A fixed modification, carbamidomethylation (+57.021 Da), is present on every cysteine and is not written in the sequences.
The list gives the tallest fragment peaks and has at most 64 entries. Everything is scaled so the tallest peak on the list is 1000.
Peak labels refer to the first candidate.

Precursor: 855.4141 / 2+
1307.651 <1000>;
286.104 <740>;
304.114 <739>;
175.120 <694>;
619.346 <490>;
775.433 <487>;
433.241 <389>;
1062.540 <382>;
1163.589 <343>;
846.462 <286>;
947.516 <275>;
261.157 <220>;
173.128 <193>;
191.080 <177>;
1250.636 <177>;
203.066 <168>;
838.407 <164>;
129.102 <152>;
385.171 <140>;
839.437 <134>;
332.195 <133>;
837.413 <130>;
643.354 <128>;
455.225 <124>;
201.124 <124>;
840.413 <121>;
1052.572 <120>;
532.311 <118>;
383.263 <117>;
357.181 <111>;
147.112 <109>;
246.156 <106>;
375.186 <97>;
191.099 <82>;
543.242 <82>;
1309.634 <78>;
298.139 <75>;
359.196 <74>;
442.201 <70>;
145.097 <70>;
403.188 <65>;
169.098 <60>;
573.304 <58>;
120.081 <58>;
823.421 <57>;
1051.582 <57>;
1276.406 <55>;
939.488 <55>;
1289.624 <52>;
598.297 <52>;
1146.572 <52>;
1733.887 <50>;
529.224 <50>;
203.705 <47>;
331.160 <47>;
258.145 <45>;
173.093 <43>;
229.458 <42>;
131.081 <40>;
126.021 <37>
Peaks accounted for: {"y1": 147.112, "y3": 261.157, "y4": 332.195, "y5": 433.241, "y6": 532.311, "y7": 619.346, "y9": 775.433, "y10": 846.462, "y11": 947.516, "y12": 1062.540, "y13": 1163.589, "y14": 1250.636, "y15": 1307.651, "b2": 203.066, "b3": 304.114, "b4": 403.188, "y1-H2O": 129.102, "y13-NH3": 1146.572, "y13-H2O++": 573.304, "y15-H2O": 1289.624, "b3-H2O": 286.104, "b4-H2O": 385.171, "b5-H2O": 442.201, "b6-H2O": 529.224, "a4": 375.186, "TA-CO internal": 145.097, "TA internal": 173.093, "TV-CO internal": 173.128, "TV internal": 201.124, "TVG internal": 258.145, "SVTA internal": 359.196}
Top candidate: SDTVGSTDTAGVSVTAGGK
Match confidence: very strong, 99%
Lower-ranked matches: -
Calculated monoisotopic mass: 1708.8115 Da | Error: +1.2 ppm | Explained intensity: 70% | Backbone bonds with an ion: 15 of 18 | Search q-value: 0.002 | Protein: Uncharacterized protein (SRIMR7_38450, A0ABY3ZE60) | Residues: 90-108 | Taxon: Streptomyces rimosus | Neutral mass: 1708.814 Da

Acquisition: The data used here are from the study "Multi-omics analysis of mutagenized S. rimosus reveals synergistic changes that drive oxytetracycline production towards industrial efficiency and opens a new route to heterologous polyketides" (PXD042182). Taxonomy: Streptomyces rimosus subsp. rimosus. Sample conditions: material: cells. Enzyme: trypsin. Analysis was carried out on Q Exactive HF. These are deconvoluted peaks, so an ion of higher charge, the precursor included, can appear at its 1+ m/z.